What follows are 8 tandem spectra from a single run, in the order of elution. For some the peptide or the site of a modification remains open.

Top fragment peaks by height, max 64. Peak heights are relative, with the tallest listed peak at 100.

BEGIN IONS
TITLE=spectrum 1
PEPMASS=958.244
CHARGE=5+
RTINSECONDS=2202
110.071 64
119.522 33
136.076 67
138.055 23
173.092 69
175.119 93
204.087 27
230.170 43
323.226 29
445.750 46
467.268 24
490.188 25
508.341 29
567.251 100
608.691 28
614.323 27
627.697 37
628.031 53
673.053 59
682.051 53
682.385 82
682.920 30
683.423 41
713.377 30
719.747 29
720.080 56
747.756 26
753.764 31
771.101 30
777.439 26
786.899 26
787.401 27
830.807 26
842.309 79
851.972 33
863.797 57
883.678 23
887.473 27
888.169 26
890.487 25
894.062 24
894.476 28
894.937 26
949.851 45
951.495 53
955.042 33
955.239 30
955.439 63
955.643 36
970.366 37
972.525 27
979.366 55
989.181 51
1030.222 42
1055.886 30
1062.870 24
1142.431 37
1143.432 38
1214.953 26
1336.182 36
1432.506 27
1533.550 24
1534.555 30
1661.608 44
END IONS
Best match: (+304.21)-RC(+57.02)PTLK(+304.21)PPQHGYLTC(+57.02)TSAGDNYGATC(+57.02)EYHC(+57.02)DGGYDR at M+1
ID confidence: likely, 80%
Other contenders: another sequence or form, unlikely, 20%
Annotated peaks:
175.12,y1
567.25,y5
842.31,y7
979.37,y8
490.19,y8²⁺
1142.43,y9
830.81,y14²⁺
682.92,b6²⁺
608.69,b10³⁺
627.70,b11³⁺
682.05,b12³⁺
719.75,b13³⁺
110.07,immonium H
136.08,immonium Y
628.03,b11³⁺ 13C
682.39,b12³⁺ 13C
683.42,b6²⁺ 13C
720.08,b13³⁺ 13C
1143.43,y9 13C

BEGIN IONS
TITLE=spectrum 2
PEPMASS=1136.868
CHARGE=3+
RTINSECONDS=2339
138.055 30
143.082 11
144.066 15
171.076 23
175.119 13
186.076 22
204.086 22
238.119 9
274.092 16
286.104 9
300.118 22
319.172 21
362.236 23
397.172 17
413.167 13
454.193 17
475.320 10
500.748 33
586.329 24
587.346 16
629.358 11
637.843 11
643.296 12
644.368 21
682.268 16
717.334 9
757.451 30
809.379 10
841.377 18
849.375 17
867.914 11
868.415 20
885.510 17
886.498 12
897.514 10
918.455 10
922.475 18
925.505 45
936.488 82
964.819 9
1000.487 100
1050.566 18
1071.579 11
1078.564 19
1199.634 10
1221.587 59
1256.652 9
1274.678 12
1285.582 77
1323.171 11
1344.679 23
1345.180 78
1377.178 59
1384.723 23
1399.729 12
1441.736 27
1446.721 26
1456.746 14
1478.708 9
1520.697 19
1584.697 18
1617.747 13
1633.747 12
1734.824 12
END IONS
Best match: unassigned

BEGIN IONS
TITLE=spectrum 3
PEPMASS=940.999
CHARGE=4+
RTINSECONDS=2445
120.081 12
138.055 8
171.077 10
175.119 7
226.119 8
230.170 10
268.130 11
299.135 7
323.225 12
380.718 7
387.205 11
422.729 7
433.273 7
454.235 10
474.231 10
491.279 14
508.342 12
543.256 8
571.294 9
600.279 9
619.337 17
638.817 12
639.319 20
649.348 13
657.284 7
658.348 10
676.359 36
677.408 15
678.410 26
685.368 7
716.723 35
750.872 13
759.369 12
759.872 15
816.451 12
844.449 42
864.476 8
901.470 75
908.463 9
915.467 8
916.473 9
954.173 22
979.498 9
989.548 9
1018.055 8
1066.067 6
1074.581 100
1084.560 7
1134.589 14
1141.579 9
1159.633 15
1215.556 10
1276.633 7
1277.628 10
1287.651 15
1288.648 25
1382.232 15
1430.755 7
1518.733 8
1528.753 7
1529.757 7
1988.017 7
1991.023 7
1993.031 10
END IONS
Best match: (+304.21)-QAQQM(+15.99)VQPQSPVAVSQSK(+304.21)PGC(+57.02)YDNGK(+304.21)
ID confidence: possible, 60%
Other contenders: another sequence or form, possible, 40%
Annotated peaks:
508.34,y2
433.27,b1
1134.59,b7

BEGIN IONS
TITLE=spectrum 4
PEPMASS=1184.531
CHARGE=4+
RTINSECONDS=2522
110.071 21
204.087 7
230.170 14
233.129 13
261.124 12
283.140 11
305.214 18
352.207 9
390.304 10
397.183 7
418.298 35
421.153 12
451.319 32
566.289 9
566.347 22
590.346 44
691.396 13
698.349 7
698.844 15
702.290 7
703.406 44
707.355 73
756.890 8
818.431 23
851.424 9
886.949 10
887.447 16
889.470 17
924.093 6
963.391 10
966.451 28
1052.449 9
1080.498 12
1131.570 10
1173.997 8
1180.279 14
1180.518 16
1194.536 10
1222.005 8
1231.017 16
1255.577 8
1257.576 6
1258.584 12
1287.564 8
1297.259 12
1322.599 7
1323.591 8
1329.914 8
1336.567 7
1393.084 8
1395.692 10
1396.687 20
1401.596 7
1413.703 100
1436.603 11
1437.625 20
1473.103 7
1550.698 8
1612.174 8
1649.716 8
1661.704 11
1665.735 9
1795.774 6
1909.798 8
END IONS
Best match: (+304.21)-IGDTC(+57.02)DNNQDIDEDGHQNNLDNC(+57.02)PYVPNANQADHDK(+304.21) at M+1
ID confidence: unlikely, 30%
Other contenders: (+304.21)-IGDTC(+57.02)DNNQDIDEDGHQN(+0.98)NLDNC(+57.02)PYVPNANQADHDK(+304.21), unlikely, 25%; (+304.21)-IGDTC(+57.02)DNNQDIDEDGHQ(+0.98)NNLDNC(+57.02)PYVPNANQADHDK(+304.21), unlikely, 20%; (+304.21)-IGDTC(+57.02)DNNQDIDEDGHQNN(+0.98)LDNC(+57.02)PYVPNANQADHDK(+304.21), unlikely, 10%
Annotated peaks (best match):
451.32,y1
566.35,y2
703.41,y3
352.21,y3²⁺
818.43,y4
889.47,y5
1131.57,y7
566.29,y7²⁺
1413.70,y10
707.36,y10²⁺
756.89,y11²⁺
886.95,y13²⁺
418.30,b1
590.35,b3
691.40,b4
851.42,b5
966.45,b6
1080.50,b7
1194.54,b8
1322.60,b9
1437.63,b10
1550.70,b11
1665.74,b12
1909.80,b14
1052.45,b16²⁺
1401.60,b22²⁺
1395.69,y10-H2O
1396.69,y10-NH3
698.35,y10-H2O²⁺
698.84,y10-NH3²⁺
1222.01,b19-NH3²⁺
1393.08,b22-NH3²⁺
1473.10,b23-NH3²⁺
390.30,a1
233.13,PY-CO internal
261.12,PY internal
283.14,PNA internal
397.18,PNAN internal
421.15,C(+57.02)PY internal
110.07,immonium H
305.21,whole tag
887.45,y13²⁺ 13C

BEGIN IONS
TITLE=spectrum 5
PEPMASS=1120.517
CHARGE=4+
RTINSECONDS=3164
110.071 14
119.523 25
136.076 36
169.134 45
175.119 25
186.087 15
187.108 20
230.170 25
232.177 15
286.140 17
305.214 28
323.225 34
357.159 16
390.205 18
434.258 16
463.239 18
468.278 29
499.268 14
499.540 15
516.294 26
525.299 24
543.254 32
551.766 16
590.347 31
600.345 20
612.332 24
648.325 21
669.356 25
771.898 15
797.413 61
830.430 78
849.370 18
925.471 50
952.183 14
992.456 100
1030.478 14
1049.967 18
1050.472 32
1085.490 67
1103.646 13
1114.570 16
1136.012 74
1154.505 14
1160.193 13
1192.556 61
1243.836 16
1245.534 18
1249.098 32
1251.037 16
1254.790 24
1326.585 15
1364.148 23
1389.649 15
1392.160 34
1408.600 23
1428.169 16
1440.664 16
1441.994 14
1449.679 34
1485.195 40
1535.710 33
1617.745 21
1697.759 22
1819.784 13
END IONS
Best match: (+304.21)-YGSGQQC(+57.02)C(+57.02)YTADGTQLLTADSSGGSTPDRGHDWGAPPFR at M+1
ID confidence: probable, 90%
Mods: a TMTpro tag on the N-terminus, carbamidomethylation on C7 and carbamidomethylation on C8
Calculated monoisotopic mass: 4477.0049 Da
Explained intensity: 58%
Stretches of unproven order: G13-Q15, T18-A19, S21-D28, R29-D32, W33-A35, P36-F38
Annotated peaks:
175.12,y1
516.29,y4
830.43,y7
648.33,y11²⁺
992.46,y19²⁺
1049.97,y20²⁺
1136.01,y22²⁺
1192.56,y23²⁺
1249.10,y24²⁺
1392.16,y27²⁺
1449.68,y28²⁺
1485.20,y29²⁺
1535.71,y30²⁺
468.28,b1
525.30,b2
612.33,b3
669.36,b4
797.41,b5
925.47,b6
1245.53,b8
1408.60,b9
499.27,y4-NH3
1440.66,y28-H2O²⁺
186.09,GQ internal
286.14,STP internal
110.07,immonium H
136.08,immonium Y
305.21,whole tag
1050.47,y20²⁺ 13C

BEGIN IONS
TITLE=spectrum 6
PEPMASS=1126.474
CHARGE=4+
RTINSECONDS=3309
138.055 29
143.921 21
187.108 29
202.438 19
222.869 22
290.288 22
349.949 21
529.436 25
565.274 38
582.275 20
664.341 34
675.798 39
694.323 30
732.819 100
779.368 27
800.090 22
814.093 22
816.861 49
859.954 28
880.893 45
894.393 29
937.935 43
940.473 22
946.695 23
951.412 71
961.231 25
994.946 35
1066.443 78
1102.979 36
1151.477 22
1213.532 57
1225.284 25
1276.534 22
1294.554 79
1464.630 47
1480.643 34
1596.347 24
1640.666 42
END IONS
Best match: (+304.21)-C(+57.02)DNC(+57.02)PYVHNPAQIDTDNN(+0.98)GEGDAC(+57.02)SVDIDGDDVFNER
ID confidence: possible, 60%
Other contenders: (+304.21)-C(+57.02)DNC(+57.02)PYVHNPAQIDTDNNGEGDAC(+57.02)SVDIDGDDVFNER at M+1, unlikely, 20%; (+304.21)-C(+57.02)DNC(+57.02)PYVHNPAQIDTDN(+0.98)NGEGDAC(+57.02)SVDIDGDDVFNER, unlikely, 10%
Deamidation and a 13C precursor both add about 1 Da.
Annotated peaks (best match):
565.27,y4
664.34,y5
779.37,y6
894.39,y7
1066.44,y9
1294.55,y11
1480.64,y13
1640.67,y14
694.32,b3
1213.53,b7
675.80,b8²⁺
1464.63,b9
732.82,b9²⁺
816.86,b11²⁺
880.89,b12²⁺
994.95,b14²⁺
1102.98,b16²⁺
1276.53,y11-H2O
187.11,SV internal

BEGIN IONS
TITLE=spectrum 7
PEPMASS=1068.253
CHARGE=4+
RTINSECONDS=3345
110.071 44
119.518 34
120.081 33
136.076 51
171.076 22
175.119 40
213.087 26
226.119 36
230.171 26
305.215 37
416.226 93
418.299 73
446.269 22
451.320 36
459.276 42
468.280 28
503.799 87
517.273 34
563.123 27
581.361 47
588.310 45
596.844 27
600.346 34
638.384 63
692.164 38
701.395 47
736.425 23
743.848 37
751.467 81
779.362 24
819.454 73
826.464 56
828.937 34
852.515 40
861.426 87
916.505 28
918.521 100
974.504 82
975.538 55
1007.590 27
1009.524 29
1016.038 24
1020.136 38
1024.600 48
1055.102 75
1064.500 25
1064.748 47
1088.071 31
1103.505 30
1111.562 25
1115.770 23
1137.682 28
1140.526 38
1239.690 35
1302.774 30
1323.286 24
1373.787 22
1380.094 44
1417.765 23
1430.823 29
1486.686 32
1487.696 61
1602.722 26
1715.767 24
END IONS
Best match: (+304.21)-LYGITTALSQC(+57.02)PQGHNYC(+57.02)SVNN(+0.98)GGC(+57.02)THLC(+57.02)LATPGSR
ID confidence: probable, 85%
Other contenders: another sequence or form, unlikely, 15%
Mods: a TMTpro tag on the N-terminus, carbamidomethylation on C11, carbamidomethylation on C18, deamidation on N22, carbamidomethylation on C25 and carbamidomethylation on C29
Calculated monoisotopic mass: 4268.9785 Da
Explained intensity: 40%
Stretches of unproven order: T6-A7, S9-V20, N21-N22, G23-T26, P33-S35
Annotated peaks:
175.12,y1
416.23,y4
517.27,y5
588.31,y6
701.40,y7
861.43,y8
974.50,y9
1111.56,y10
1486.69,y14
743.85,y14²⁺
1715.77,y16
418.30,b1
581.36,b2
638.38,b3
751.47,b4
852.52,b5
1024.60,b7
1137.68,b8
110.07,immonium H
136.08,immonium Y
305.22,whole tag

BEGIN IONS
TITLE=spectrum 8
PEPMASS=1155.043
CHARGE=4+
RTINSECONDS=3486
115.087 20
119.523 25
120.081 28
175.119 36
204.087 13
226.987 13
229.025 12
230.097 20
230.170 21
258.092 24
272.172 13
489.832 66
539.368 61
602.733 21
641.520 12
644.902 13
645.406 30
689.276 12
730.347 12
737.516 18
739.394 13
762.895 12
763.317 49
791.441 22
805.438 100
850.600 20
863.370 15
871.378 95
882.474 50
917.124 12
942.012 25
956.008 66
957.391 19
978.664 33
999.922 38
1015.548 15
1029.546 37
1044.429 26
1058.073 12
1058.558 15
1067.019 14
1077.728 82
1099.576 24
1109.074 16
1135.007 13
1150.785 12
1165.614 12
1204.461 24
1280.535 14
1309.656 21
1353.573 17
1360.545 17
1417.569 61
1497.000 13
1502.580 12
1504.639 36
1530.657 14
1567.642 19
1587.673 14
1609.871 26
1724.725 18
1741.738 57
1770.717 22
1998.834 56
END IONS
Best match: (+304.21)-K(+304.21)IQVPDC(+57.02)C(+57.02)PGFFGTLC(+57.02)EPC(+57.02)PGGLGGVC(+57.02)SGHGQC(+57.02)QDR at M+1
ID confidence: confident, 99%
Mods: a TMTpro tag on the N-terminus, a TMTpro tag on K1, carbamidomethylation on C7, carbamidomethylation on C8, carbamidomethylation on C16, carbamidomethylation on C19, carbamidomethylation on C27 and carbamidomethylation on C33
Calculated monoisotopic mass: 4615.1243 Da
Explained intensity: 72%
Stretches of unproven order: P5-D6, P9-G10, G13-E17, P18-C19, P20-G21, G25-V26, G29-H30, G31-D35
Annotated peaks:
175.12,y1
763.32,y6
957.39,y8
1044.43,y9
1204.46,y10
602.73,y10²⁺
1360.55,y12
1417.57,y13
1530.66,y14
1587.67,y15
1741.74,y17
871.38,y17²⁺
1998.83,y19
999.92,y19²⁺
1353.57,y25²⁺
737.52,b1
850.60,b2
978.66,b3
489.83,b3²⁺
1077.73,b4
539.37,b4²⁺
645.41,b6²⁺
1609.87,b8
805.44,b8²⁺
882.47,b10²⁺
956.01,b11²⁺
1029.55,b12²⁺
1309.66,b17²⁺
1724.73,y17-NH3
1099.58,b14-H2O²⁺
230.10,C(+57.02)P-CO internal
258.09,C(+57.02)P internal
120.08,immonium F

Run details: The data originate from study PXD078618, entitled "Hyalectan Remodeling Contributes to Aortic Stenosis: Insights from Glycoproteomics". Taxonomy: Homo sapiens. Glycoproteomic profiling of human aortic valve leaflets to study extracellular matrix and proteoglycan (hyalectan) remodeling in calcific aortic valve disease. Control valves from transplant donors were compared with noncalcified and calcified regions of diseased valves, multiplexed by TMTpro labelling with a pooled reference channel. Sample conditions: material: aortic valve leaflet; extract: guanidine HCl extract, glycopeptide enriched (HILIC-Z); multiplexed groups: control valve, noncalcified and calcified regions of diseased valve, pooled reference. Enzyme: trypsin. Spectra were acquired by HCD fragmentation; the instrument was Orbitrap Ascend.